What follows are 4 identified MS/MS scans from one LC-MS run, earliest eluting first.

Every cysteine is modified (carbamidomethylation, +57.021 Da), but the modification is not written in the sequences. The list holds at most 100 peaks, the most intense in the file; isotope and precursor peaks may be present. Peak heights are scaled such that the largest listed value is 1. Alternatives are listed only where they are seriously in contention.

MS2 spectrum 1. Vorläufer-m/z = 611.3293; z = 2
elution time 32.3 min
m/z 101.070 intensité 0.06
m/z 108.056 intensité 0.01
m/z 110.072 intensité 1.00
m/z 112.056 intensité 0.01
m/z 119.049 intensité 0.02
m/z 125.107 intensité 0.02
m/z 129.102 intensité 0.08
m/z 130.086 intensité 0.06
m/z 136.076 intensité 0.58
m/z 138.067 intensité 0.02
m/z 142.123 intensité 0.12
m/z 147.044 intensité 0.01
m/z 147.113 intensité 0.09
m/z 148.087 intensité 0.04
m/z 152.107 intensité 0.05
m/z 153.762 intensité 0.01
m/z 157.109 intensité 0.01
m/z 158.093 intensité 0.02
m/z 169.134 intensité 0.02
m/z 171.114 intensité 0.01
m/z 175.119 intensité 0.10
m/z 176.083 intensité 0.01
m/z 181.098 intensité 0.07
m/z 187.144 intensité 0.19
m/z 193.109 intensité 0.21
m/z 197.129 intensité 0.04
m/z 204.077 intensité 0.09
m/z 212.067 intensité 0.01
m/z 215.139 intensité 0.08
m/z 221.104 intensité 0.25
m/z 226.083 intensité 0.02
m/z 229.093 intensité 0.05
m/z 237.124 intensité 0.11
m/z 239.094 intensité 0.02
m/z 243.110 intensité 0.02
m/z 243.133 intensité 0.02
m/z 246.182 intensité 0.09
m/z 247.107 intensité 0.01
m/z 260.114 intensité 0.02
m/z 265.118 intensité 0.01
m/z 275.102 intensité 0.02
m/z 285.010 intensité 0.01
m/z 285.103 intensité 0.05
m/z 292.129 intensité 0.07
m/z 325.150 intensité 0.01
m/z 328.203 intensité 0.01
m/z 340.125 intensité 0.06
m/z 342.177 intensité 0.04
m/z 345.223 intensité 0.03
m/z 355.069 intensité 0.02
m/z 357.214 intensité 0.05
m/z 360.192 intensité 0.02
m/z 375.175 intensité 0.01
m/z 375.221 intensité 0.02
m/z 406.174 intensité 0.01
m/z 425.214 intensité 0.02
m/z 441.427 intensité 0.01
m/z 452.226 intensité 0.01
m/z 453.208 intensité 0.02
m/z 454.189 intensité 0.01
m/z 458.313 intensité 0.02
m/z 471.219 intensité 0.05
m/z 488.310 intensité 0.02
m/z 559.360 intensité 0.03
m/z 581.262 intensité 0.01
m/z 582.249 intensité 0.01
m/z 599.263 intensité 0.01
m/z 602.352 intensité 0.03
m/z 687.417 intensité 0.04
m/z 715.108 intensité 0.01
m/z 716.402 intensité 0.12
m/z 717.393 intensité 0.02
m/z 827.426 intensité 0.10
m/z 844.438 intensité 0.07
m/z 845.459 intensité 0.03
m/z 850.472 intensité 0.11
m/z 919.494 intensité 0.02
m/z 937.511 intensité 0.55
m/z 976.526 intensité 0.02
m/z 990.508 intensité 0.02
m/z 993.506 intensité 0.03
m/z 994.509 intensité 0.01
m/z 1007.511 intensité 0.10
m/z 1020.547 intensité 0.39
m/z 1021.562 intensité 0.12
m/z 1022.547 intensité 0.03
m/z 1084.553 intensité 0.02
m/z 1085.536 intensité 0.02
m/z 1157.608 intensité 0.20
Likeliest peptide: LTYQNNLEVK 99%
Protein match: Motility protein A (motA, S5ZYH7); Protein positions: 206-215; Order not fixed by the main ion series: L1-T2, Y3-Q4
Annotated peaks: 136.076 immonium Y; 187.144 a2; 716.402 y6; 1007.511 y8; 827.426 y7-NH3; 246.182 y2; 147.113 y1; 215.139 b2; 129.102 y1-H2O; 130.086 y1-NH3; 101.070 immonium Q; 471.219 internal NNLE; 357.214 y3-H2O; 197.129 b2-H2O; 342.177 internal NNL; 602.352 y5; 375.221 y3; 488.310 y4; 360.192 b3-H2O; 406.174 internal YQN
Further peaks fit a co-eluting peptide: HM[Oxidation]SYQTLGLR, 2+, precursor 611.31. Ions: 175.119 y1; 285.103 b2; 345.223 y3; 458.313 y4; 559.360 y5; 687.417 y6; 937.511 y8; 1084.553 y9

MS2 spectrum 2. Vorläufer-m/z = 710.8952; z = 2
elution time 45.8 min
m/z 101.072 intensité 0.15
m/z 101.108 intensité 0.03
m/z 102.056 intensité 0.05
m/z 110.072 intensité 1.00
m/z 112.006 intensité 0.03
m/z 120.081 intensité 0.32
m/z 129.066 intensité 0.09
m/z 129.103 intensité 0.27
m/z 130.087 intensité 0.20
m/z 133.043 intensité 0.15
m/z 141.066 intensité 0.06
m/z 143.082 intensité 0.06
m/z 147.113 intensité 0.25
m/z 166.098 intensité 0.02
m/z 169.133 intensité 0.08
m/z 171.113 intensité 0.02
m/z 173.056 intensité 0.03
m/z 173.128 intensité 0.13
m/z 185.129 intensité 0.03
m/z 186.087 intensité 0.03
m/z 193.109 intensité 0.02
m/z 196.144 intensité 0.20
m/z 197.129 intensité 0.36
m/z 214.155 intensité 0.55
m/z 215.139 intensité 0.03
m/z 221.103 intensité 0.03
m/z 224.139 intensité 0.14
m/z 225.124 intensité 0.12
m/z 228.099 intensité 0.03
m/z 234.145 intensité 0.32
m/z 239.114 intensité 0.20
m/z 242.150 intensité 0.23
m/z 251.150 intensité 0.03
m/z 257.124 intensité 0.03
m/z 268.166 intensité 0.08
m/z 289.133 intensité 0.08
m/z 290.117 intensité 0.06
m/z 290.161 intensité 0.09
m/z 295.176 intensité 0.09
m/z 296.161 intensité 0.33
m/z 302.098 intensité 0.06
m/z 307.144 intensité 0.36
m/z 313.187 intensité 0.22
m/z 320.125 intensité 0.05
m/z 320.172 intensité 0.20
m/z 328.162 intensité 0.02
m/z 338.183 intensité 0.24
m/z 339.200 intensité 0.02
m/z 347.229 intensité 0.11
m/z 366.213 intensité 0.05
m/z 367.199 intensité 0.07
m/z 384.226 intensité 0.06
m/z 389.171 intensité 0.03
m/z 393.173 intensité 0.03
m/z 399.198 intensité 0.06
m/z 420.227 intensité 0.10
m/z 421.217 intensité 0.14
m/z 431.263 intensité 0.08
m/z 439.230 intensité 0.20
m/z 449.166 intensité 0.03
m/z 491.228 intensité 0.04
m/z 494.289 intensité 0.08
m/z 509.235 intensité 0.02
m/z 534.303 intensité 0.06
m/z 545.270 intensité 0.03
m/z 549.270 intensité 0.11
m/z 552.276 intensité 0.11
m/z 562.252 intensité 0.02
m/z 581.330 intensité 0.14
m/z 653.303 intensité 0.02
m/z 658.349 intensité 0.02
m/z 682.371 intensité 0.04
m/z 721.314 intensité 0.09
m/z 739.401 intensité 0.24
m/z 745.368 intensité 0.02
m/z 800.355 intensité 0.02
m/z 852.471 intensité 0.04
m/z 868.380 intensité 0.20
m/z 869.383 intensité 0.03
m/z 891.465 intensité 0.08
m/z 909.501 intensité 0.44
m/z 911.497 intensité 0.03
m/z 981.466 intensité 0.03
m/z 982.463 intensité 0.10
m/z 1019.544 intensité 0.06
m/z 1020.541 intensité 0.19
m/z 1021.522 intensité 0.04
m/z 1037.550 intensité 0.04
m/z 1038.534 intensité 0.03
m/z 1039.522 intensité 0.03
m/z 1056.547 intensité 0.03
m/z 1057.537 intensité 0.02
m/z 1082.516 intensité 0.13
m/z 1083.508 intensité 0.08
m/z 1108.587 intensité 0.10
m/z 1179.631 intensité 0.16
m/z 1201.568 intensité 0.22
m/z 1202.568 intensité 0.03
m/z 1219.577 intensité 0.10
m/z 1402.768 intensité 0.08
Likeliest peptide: QLAAQGLGTSFISK 99%
Protein match: LysR family transcriptional regulator (TPE_1556, S6A434); Protein positions: 231-244; Order not fixed by the main ion series: Q1-L2, L7-G8
Annotated peaks: 214.155 a2; 909.501 y9; 296.161 b3-NH3; 234.145 y2; 120.081 immonium F; 129.103 y1-H2O; 147.113 y1; 739.401 b8; 242.150 b2; 313.187 b3; 130.087 y1-NH3; 1020.541 y10-NH3; 1179.631 y12; 101.072 a1; 224.139 b2-H2O; 581.330 y5; 225.124 b2-NH3; 347.229 y3; 552.276 b6-NH3; 1108.587 y11; 295.176 b3-H2O; 494.289 y4; 367.199 b4-NH3; 1019.544 y10-H2O; 143.082 internal AA; 384.226 b4; 366.213 b4-H2O; 852.471 y8; 682.371 y6; 1037.550 y10; 257.124 internal AQG; 186.087 internal QG; 1056.547 b11-H2O; 393.173 internal GTSF; 101.108 immonium K; 185.129 internal LA; 171.113 internal GL; 328.162 internal AAQG; 1057.537 b11-NH3
Further peaks fit a co-eluting peptide: SLHTLFGDELCK, 2+, precursor 710.35. Ions: 307.144 y2; 338.183 b3; 420.227 y3; 439.230 b4; 549.270 y4; 721.314 y6; 868.380 y7; 981.466 y8; 1082.516 y9; 1219.577 y10

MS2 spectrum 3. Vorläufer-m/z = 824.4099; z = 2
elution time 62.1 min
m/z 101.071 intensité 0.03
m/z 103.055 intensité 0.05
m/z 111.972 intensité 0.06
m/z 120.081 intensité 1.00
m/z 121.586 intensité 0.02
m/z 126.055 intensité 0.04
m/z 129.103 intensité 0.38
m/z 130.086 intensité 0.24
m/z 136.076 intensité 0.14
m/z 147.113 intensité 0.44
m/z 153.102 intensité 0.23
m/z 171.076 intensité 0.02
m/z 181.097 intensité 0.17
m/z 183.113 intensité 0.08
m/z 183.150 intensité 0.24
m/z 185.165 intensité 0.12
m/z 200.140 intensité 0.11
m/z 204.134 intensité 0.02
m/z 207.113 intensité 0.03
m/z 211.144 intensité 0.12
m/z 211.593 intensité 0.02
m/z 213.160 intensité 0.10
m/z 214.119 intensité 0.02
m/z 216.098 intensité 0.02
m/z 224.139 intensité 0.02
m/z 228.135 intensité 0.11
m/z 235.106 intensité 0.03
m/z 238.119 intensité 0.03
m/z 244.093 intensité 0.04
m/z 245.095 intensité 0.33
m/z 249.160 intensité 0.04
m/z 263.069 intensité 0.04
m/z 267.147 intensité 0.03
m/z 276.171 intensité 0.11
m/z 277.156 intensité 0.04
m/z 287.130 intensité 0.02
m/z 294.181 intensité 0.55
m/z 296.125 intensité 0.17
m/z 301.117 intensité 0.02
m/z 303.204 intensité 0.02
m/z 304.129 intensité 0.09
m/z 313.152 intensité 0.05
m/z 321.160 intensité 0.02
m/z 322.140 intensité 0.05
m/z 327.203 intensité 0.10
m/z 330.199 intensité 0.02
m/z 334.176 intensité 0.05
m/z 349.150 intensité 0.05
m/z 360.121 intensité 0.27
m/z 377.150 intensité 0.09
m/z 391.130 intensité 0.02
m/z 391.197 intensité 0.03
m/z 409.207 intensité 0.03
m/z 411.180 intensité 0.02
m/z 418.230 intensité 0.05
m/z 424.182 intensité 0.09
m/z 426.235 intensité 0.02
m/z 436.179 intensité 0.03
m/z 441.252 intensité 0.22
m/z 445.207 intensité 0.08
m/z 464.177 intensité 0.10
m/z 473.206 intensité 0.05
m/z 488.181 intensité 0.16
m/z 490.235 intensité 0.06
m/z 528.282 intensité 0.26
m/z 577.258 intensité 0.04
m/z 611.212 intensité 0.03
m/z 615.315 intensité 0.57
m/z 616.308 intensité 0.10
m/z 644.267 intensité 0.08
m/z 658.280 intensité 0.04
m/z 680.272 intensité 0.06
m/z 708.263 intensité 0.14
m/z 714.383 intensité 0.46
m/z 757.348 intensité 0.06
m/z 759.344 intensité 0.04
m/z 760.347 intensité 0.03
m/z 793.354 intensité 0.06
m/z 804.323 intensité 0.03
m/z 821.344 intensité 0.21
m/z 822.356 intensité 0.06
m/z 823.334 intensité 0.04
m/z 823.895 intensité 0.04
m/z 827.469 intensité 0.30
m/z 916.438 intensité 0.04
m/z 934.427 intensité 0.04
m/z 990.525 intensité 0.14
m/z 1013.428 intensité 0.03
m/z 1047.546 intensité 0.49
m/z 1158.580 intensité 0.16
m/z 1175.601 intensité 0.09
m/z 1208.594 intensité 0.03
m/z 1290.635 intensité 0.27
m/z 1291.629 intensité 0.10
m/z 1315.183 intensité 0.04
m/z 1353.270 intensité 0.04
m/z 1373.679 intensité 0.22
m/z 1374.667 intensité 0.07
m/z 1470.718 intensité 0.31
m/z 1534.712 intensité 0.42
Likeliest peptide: LPM[Oxidation]DQGYIVSSFFK 99%
Protein match: Uncharacterized protein (TPE_2369, S6A1Q5); Protein positions: 18-31; Order not fixed by the main ion series: none
Annotated peaks: 120.081 immonium F; 615.315 y5; 294.181 y2; 1047.546 y9; 714.383 y6; 147.113 y1; 1534.712 y13; 129.103 y1-H2O; 245.095 internal PM[Oxidation]; 1470.718 y13-CH4SO; 827.469 y7; 360.121 internal PM[Oxidation]D; 1290.635 y11; 528.282 y4; 130.086 y1-NH3; 183.150 a2; 1373.679 y12-CH4SO; 441.252 y3; 821.344 b7; 488.181 internal PM[Oxidation]DQ; 1158.580 y10-NH3; 136.076 immonium Y; 708.263 internal PM[Oxidation]DQGY; 990.525 y8; 211.144 b2; 185.165 internal IV-CO; 276.171 y2-H2O; 464.177 internal DQGY; 213.160 internal IV; 1291.629 y11 13C; 1175.601 y10; 304.129 internal SSF-H2O; 793.354 a7; 757.348 b7-CH4SO; 349.150 internal QGY; 322.140 internal SSF; 473.206 b4; 334.176 internal GYI; 934.427 b8; 759.344 y13-NH3^2+; 277.156 y2-NH3; 244.093 internal DQ; 658.280 b6; 263.069 internal M[Oxidation]D; 916.438 b8-H2O; 101.071 immonium Q; 207.113 internal SF-CO; 235.106 internal SF; 804.323 b7-NH3; 409.207 b4-CH4SO; 391.130 internal M[Oxidation]DQ; 301.117 internal DQG; 216.098 internal DQ-CO

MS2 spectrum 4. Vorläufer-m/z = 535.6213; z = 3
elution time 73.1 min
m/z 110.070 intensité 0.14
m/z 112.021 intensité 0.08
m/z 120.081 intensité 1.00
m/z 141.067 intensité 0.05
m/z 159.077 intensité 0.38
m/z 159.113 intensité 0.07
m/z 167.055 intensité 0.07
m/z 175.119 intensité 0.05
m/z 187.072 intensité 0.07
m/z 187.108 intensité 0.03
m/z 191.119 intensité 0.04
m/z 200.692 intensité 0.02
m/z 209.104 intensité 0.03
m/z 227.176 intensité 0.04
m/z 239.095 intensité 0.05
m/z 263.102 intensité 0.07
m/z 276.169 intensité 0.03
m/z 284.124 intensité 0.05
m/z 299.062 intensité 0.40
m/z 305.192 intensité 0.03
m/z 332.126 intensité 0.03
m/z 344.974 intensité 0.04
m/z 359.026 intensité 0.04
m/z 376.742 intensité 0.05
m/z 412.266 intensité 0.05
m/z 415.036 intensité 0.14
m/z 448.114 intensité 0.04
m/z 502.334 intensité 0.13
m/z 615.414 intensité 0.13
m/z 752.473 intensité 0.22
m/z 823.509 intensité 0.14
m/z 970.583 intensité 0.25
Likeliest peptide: DAFDSVFAHLLLTR 99%
Protein match: Phosphoenolpyruvate-protein phosphotransferase (ptsI, S5ZX53); Protein positions: 133-146; Order not fixed by the main ion series: D1-A2, F3-V6
Annotated peaks: 120.081 immonium F; 159.077 a2; 970.583 y8; 752.473 y6; 110.070 immonium H; 823.509 y7; 615.414 y5; 502.334 y4; 263.102 internal FD; 187.072 b2; 159.113 internal SV-CO; 376.742 y6^2+; 412.266 y7^2+; 175.119 y1; 227.176 internal LL; 276.169 y2; 209.104 internal AH; 187.108 internal SV

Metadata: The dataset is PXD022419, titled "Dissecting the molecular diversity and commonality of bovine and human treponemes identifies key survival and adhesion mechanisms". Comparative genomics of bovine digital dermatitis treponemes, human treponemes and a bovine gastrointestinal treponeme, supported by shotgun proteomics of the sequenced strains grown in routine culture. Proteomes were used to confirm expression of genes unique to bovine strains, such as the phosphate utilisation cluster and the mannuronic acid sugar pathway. Recorded for this sample: organism: Treponema pedis; material: cell pellet. Digestion protease: trypsin. Analysis was carried out on Q Exactive.